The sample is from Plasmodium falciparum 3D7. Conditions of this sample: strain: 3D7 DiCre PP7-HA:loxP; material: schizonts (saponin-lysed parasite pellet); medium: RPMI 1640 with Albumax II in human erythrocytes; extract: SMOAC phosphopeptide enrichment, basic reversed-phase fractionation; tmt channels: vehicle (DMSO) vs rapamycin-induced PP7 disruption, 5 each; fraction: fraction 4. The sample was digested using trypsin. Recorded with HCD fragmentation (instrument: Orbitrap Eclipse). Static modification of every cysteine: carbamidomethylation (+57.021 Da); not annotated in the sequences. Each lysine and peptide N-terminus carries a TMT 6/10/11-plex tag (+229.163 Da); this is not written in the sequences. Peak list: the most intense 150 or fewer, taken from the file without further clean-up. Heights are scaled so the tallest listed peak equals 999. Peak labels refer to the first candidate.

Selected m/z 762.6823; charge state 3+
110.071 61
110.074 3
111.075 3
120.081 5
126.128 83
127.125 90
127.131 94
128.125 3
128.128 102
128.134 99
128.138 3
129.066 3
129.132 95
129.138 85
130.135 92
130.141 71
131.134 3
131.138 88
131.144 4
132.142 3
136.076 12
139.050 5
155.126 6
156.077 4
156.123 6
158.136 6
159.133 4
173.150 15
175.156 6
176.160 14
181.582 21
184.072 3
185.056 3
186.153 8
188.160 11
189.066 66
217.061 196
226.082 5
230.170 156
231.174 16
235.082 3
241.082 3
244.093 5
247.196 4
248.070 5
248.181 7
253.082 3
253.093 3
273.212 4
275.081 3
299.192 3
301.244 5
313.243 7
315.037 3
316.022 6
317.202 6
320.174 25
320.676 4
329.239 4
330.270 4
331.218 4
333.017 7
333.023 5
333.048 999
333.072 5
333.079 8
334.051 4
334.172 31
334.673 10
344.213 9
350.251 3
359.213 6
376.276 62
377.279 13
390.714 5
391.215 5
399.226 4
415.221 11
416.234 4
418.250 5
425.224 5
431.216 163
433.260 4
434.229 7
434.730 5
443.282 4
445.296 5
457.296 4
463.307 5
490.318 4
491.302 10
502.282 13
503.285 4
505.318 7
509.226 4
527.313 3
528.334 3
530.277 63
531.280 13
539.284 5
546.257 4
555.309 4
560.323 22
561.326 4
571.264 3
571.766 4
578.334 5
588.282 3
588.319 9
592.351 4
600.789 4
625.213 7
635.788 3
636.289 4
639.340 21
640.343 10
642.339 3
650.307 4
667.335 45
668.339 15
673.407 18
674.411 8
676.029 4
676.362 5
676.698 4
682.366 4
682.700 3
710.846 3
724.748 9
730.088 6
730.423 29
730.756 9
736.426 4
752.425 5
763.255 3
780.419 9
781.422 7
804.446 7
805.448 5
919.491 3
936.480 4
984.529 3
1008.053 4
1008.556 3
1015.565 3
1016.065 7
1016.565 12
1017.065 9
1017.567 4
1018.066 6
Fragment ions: 110.071 (imm H), 111.075 (imm H M+1), 126.128 (tag reporter), 127.125 (tag reporter), 127.131 (tag reporter), 128.125 (tag reporter), 128.128 (tag reporter), 128.134 (tag reporter), 128.138 (tag reporter), 129.132 (tag reporter), 129.138 (tag reporter), 130.135 (tag reporter), 130.141 (tag reporter), 131.134 (tag reporter), 131.138 (tag reporter), 131.144 (tag reporter), 132.142 (tag reporter M+1), 230.170 (intact tag), 231.174 (intact tag M+1), 331.218 (a1), 334.172 (b4^2+), 334.673 (b4^2+ M+1), 359.213 (b1), 376.276 (y1), 377.279 (y1 M+1), 390.714 (b5^2+), 391.215 (b5^2+ M+1), 416.234 (b2), 425.224 (b6-H2O^2+), 434.229 (b6^2+), 434.730 (b6^2+ M+1), 491.302 (y2), 502.282 (a3), 503.285 (a3 M+1), 530.277 (b3), 531.280 (b3 M+1), 560.323 (y3-H3PO4), 561.326 (y3-H3PO4 M+1), 571.264 (b8^2+), 571.766 (b8^2+ M+1), 635.788 (b9^2+), 636.289 (b9^2+ M+1), 639.340 (a4), 640.343 (a4 M+1), 650.307 (b4-NH3), 667.335 (b4), 668.339 (b4 M+1), 673.407 (y4-H3PO4), 674.411 (y4-H3PO4 M+1), 752.425 (a5), 780.419 (b5), 781.422 (b5 M+1), 804.446 (y5-H3PO4), 805.448 (y5-H3PO4 M+1)
Candidate sequences:
#1 EGNHISCNENMIS[Phospho]DK, 0.85
Molecular formula: C84[13C]8H151N24[15N]2O35PS2; Precursor error: +1.2 ppm; Matched intensity: 45%; Bond coverage: 10 of 14; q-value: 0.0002; From protein: Proteasome activator complex subunit 4, putative (PF3D7_0812100, Q8IAV6); Order taken from the database: C7-N8, N10-S13